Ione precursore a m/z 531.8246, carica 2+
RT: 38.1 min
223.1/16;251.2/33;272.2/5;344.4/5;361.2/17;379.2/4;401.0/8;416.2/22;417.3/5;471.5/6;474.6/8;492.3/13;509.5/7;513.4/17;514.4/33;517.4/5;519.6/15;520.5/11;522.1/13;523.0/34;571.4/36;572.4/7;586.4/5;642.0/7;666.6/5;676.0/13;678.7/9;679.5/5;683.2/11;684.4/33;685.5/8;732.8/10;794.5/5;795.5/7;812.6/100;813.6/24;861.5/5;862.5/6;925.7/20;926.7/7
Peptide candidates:
* HLQLPIVSR	0.99
Modifications: none
Elemental formula: C48H83N15O12
Theoretical neutral mass: 1061.6346 Da
Precursor mass error: +0.1 ppm
Intensity explained: 59%
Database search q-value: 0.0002
Peak annotations: 223.1 -> a2 | 251.2 -> b2 | 344.4 -> y3-NH3 | 361.2 -> y3 or b3-H2O | 379.2 -> b3 | 492.3 -> b4 | 523.0 -> parent-H2O^2+ | 571.4 -> y5 | 684.4 -> y6 | 794.5 -> y7-H2O | 795.5 -> y7-NH3 | 812.6 -> y7 | 813.6 -> y7 13C | 925.7 -> y8 | 926.7 -> y8 13C

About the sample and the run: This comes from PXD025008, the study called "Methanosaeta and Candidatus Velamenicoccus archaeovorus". Recorded for this sample: run type: fraction series; organism: Methanosaeta and Candidatus Velamenicoccus archaeovorus (enrichment culture); material: cells; medium: methanogenic medium with limonene as carbon source; extract: 10 000 S pellet (10kS cells); fraction: gel slice 04. Proteins were subjected to digestion with trypsin. Mass spectrometer LTQ Orbitrap Velos, fragmentation CID. Fragment tolerance: 0.5 m/z.